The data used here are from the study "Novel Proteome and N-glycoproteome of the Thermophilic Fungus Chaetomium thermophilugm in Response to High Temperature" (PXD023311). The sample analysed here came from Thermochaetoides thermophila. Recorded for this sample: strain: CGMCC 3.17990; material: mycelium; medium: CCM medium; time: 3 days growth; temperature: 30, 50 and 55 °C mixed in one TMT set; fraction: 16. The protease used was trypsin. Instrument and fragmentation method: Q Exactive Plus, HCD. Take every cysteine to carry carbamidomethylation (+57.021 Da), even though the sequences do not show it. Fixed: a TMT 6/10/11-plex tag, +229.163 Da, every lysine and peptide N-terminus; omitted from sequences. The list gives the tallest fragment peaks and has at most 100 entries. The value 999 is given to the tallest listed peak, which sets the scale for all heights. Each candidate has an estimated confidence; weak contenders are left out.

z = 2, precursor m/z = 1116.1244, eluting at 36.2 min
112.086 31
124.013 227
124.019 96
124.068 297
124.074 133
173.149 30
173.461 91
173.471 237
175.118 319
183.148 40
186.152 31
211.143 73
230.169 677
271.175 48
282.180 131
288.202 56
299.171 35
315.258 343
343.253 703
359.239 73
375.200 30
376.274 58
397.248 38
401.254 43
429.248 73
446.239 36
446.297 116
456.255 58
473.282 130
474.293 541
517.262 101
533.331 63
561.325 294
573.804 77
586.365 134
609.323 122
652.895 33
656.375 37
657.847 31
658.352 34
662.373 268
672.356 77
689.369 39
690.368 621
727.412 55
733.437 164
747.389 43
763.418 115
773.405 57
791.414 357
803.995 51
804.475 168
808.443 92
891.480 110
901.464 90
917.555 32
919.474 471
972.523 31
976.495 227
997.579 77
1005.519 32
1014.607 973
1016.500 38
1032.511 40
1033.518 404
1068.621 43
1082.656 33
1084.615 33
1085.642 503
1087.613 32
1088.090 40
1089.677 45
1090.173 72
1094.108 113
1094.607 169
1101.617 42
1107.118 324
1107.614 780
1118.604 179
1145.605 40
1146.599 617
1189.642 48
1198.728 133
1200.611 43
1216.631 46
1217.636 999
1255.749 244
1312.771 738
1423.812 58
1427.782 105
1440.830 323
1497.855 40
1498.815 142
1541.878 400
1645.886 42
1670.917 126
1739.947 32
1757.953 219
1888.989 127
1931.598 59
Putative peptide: LMSETQGGLAPLAFLNALR (very strong)
PTMs: only the fixed ones
Chemical formula: C97[13C]4H168N25[15N]O28S
Calculated monoisotopic mass: 2230.2347 Da
Intensity explained: 84%
Backbone bonds with an ion: 18 of 18
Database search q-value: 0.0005
Precursor neutral mass: 2230.234 Da
Order not fixed by the main ion series: none
Peak labels: b10+ at 1217.636, y9+ at 1014.607, p-NH3++ at 1107.614, y13+ at 1312.771, b1+ at 343.253, whole tag at 230.169, b4+ at 690.368, b9+ at 1146.599, b2+ at 474.293, y10+ at 1085.642, b6+ at 919.474, b8+ at 1033.518, y15+ at 1541.878, b5+ at 791.414, a1+ at 315.258, p-H2O++ at 1107.118, y14+ at 1440.830, y1+ at 175.118, b3+ at 561.325, a4+ at 662.373, y12+ at 1255.749, b7+ at 976.495, y17+ at 1757.953, a9+ at 1118.604, y7+ at 804.475, y6+ at 733.437, b13+ at 1498.815, y5+ at 586.365, y11+ at 1198.728, int. LAP at 282.180, y4+ at 473.282, y18+ at 1888.989, y16+ at 1670.917, a2+ at 446.297, a5+ at 763.418, a6+ at 891.480, b12+ at 1427.782, b6-H2O+ at 901.464, b4-H2O+ at 672.356, y9-NH3+ at 997.579, y3+ at 359.239, int. PL at 211.143, int. PLAF at 429.248, a3+ at 533.331, y4-NH3+ at 456.255, y14-NH3+ at 1423.812, b5-H2O+ at 773.405, y2+ at 288.202, y2-NH3+ at 271.175, a10+ at 1189.642, y10-NH3+ at 1068.621, b10-NH3+ at 1200.611, b14+ at 1645.886, int. PL-CO at 183.148, int. PLAFLN at 656.375, int. AFLN at 446.239, int. LNA at 299.171, y8+ at 917.555, a8+ at 1005.519, y17-H2O+ at 1739.947, immonium R-NH3 at 112.086, int. FLN at 375.200